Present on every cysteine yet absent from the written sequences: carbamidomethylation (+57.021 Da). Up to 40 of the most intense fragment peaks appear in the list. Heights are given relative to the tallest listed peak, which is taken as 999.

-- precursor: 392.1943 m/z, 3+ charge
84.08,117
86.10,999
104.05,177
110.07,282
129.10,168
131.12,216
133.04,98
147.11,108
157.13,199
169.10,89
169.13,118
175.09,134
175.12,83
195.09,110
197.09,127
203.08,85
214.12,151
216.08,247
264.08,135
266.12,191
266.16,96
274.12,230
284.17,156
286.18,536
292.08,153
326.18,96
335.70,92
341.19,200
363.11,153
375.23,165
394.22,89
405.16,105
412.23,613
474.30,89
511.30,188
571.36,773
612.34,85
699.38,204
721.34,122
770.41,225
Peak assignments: 84.08 -> Imm-K-NH3, 86.10 -> Imm-L/I, 104.05 -> Imm-M, 110.07 -> Imm-H, 129.10 -> y1-H2O+, 133.04 -> Imm-C(cam), 147.11 -> y1+, 175.09 -> int MA-CO, 195.09 -> int GH, 203.08 -> int MA, 264.08 -> int CM-CO, 266.12 -> int AGH, 266.16 -> y2-H2O+, 274.12 -> b2+, 284.17 -> y2+, 292.08 -> int CM, 341.19 -> y3+, 363.11 -> int CMA, 394.22 -> y4-H2O+, 405.16 -> b3+, 412.23 -> y4+, 511.30 -> y5+, 612.34 -> y6+, 699.38 -> y7+, 770.41 -> y8+
Sequence: LCMASTVAGHK, probability 0.99
Intensity explained: 62%
Stretches of unproven order: L1-C2

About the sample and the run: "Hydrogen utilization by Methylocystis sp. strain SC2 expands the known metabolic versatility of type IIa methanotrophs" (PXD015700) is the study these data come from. Origin (species): Methylocystis hydrogenophila. The sample: strain: SC2; material: cells. Enzymatic digestion was performed using trypsin. Measured on Q Exactive.